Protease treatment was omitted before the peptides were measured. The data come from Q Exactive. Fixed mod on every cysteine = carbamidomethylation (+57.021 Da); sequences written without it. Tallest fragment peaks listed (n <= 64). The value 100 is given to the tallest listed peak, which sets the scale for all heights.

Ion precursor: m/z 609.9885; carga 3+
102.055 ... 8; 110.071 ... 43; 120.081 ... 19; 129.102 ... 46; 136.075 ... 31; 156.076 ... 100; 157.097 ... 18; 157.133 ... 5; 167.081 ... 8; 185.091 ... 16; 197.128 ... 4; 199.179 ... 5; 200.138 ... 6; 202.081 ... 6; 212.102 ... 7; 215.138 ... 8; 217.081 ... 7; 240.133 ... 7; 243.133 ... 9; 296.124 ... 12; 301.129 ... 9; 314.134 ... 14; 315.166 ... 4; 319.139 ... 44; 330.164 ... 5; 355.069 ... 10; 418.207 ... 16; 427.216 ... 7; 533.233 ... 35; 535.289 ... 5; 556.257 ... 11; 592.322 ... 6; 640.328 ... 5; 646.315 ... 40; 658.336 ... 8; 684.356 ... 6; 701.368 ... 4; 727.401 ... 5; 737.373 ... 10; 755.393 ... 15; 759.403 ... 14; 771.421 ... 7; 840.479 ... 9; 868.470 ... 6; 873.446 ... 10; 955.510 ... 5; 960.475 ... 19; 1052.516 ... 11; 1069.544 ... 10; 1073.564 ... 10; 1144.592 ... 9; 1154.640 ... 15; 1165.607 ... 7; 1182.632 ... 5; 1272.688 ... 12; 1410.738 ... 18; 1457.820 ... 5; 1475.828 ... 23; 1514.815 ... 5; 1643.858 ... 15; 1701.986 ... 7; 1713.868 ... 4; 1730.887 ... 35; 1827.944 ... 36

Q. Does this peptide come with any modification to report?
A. No.

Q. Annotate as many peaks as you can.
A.
156.076: y1 +H
319.139: y2 +Y
418.207: y3 +V
533.233: y4 +D
646.315: y5 +I
759.403: y6 +L
873.446: y7 +N
960.475: y8 +S
1073.564: y9 +L
1144.592: y10 +A
1272.688: y11 +K
701.368: y12^2 +E
1514.815: y13 +L
1643.858: y14 +E
1730.887: y15 +S
185.091: b2 +PS
314.134: b3 +E
427.216: b4 +L
556.257: b5 +E
684.356: b6 +K
755.393: b7 +A
868.470: b8 +L
955.510: b9 +S
1069.544: b10 +N
1182.632: b11 +L
1410.738: b13 +ID
301.129: y2-18
1713.868: y15-17
167.081: b2-18
296.124: b3-18
737.373: b7-18
1052.516: b10-17
1165.607: b11-17
157.097: a2
727.401: a7
840.479: a8
1154.640: a11
1827.944: p
200.138: internal-KA
202.081: internal-SN
215.138: internal-EL-28
217.081: internal-SE
243.133: internal-EL
315.166: internal-LSN
330.164: internal-SEL
102.055: Imm-E
110.071: Imm-H
136.075: Imm-Y

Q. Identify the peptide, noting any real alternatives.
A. PSELEKALSNLIDVYH - almost certain

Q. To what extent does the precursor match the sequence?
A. Compared with the calculated m/z (609.9878), the error amounts to +1.2 ppm.

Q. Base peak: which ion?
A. m/z 156.076: y1, the last residue (H), charge 1+.

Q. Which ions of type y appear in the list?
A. y1, y2, y3, y4, y5, y6, y7, y8, y9, y10, y11, y12, y13, y14 and y15.

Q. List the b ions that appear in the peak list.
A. b2, b3, b4, b5, b6, b7, b8, b9, b10, b11 and b13.